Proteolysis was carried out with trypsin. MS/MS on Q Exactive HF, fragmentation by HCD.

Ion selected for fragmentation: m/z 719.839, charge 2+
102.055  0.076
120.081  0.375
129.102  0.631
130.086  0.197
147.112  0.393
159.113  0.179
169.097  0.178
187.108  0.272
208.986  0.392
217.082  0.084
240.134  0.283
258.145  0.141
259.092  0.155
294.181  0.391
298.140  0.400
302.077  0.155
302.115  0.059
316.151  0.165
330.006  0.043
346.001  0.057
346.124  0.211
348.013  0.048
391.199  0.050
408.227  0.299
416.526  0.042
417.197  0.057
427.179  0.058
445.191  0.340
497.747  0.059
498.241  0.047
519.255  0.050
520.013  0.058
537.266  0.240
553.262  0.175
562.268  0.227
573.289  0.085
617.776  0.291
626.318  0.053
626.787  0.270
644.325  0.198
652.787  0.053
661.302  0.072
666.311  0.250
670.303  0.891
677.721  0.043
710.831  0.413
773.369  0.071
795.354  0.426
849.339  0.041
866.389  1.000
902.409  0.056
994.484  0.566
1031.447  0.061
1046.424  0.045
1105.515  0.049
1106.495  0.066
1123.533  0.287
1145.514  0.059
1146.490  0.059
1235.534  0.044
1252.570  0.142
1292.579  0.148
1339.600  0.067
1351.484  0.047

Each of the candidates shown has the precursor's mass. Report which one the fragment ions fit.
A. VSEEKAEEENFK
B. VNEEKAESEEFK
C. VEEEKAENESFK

A, that is, VSEEKAEEENFK. In terms of matched b and y ions, the counts are 24 for A, 6 for B and 6 for C.

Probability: 99%
Fragment annotation: 866.389 is y7, 670.303 is y11^2+, 129.102 is y1-H2O, 994.484 is y8, 795.354 is y6, 710.831 is parent-H2O^2+, 298.140 is b3-H2O, 147.112 is y1, 294.181 is y2, 120.081 is imm F, 445.191 is b4, 408.227 is y3, 617.776 is y10-H2O^2+, 1123.533 is y9, 240.134 is internal EK-H2O, 187.108 is b2, 626.787 is y10^2+, 666.311 is y5, 537.266 is y4, 562.268 is y9^2+, 346.124 is internal SEE, 644.325 is b6, 130.086 is y1-NH3, 159.113 is a2, 169.097 is b2-H2O, 553.262 is y9-H2O^2+, 316.151 is b3, 259.092 is internal EE, 1292.579 is b11, 1252.570 is y10, 258.145 is internal EK, 573.289 is b5, 217.082 is internal SE, 102.055 is imm E, 661.302 is y11-H2O^2+, 773.369 is b7, 1339.600 is y11, 1106.495 is y9-NH3, 1031.447 is b9, 497.747 is y8^2+, 427.179 is b4-H2O, 417.197 is a4, 902.409 is b8, 626.318 is b6-H2O, 391.199 is y3-NH3, 519.255 is y4-H2O, 1105.515 is y9-H2O, 1235.534 is y10-NH3